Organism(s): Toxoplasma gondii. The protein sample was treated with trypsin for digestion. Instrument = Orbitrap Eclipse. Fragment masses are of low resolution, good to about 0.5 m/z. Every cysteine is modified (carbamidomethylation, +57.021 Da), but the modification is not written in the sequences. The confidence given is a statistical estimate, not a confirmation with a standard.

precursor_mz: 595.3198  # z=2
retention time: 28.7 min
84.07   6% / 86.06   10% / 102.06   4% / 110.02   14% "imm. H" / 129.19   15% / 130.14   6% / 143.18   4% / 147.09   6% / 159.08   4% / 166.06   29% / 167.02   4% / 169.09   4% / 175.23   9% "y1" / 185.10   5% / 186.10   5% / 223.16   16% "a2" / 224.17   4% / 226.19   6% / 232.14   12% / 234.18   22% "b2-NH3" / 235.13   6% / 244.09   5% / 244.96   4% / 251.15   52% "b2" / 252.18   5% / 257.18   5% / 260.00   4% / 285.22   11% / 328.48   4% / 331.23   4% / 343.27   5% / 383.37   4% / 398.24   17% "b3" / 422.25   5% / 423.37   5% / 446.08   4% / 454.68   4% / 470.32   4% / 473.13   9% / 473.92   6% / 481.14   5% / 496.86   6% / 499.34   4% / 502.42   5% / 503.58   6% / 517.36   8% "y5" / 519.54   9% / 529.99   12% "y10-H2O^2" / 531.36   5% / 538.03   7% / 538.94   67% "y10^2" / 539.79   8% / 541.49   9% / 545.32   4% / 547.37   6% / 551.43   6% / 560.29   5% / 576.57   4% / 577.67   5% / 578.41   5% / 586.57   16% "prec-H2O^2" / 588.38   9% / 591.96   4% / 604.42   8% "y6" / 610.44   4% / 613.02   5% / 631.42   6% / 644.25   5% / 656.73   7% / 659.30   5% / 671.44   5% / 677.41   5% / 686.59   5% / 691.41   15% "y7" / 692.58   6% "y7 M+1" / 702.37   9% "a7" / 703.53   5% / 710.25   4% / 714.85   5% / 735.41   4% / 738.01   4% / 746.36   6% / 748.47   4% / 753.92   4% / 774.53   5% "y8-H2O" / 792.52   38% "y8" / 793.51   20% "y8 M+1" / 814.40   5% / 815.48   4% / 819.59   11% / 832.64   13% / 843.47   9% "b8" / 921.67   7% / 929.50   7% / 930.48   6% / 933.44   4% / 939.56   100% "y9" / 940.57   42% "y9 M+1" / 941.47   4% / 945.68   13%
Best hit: IHFTSSGIATR [99%]
PTMs: none
Elemental formula: C52H84N16O16
Calculated mass: 1188.6251 Da
Mass error: -0.1 ppm
Matched intensity: 50%
Bonds covered: 8 of 10
Taxon: Toxoplasma gondii